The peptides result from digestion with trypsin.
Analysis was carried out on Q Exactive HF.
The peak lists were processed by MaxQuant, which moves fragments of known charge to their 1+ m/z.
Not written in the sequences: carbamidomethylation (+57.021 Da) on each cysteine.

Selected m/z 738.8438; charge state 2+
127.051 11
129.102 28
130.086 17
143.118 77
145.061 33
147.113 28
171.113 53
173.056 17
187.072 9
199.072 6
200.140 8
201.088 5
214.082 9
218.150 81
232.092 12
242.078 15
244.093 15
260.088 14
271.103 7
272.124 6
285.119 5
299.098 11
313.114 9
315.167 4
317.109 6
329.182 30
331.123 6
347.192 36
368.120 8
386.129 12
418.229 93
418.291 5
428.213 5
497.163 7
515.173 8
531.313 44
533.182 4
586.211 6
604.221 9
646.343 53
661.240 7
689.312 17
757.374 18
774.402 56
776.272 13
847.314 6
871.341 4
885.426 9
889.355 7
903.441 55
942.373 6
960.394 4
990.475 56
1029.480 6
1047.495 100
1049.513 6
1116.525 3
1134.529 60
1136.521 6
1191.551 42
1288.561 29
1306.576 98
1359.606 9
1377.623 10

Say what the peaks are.
147.113 → y1 +K
218.150 → y2 +A
347.192 → y3 +E
418.229 → y4 +A
531.313 → y5 +I
646.343 → y6 +D
774.402 → y7 +Q
903.441 → y8 +E
990.475 → y9 +S
1047.495 → y10 +G
1134.529 → y11 +S
1191.551 → y12 +G
1306.576 → y13 +N[Deamidated]
1377.623 → y14 +A
689.312 → y14++
171.113 → b2 +VA
129.102 → y1-H2O
130.086 → y1-NH3
200.140 → y2-H2O
329.182 → y3-H2O
757.374 → y7-NH3
885.426 → y8-H2O
1029.480 → y10-H2O
1116.525 → y11-H2O
1288.561 → y13-H2O
1359.606 → y14-H2O
143.118 → a2
127.051 → int. GS-H2O
145.061 → int. GS
173.056 → int. N[Deamidated]G
187.072 → int. AN[Deamidated]
201.088 → int. AE
214.082 → int. SGS-H2O
232.092 → int. SGS
242.078 → int. N[Deamidated]GS-H2O
244.093 → int. QD
260.088 → int. N[Deamidated]GS
272.124 → int. AEA
317.109 → int. N[Deamidated]GSG
331.123 → int. AN[Deamidated]GS
428.213 → int. QDIA

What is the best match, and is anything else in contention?
#1 VAN[Deamidated]GSGSEQDIAEAK (prob. 99%)

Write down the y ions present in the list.
y1, y2, y3, y4, y5, y6, y7, y8, y9, y10, y11, y12, y13 and y14.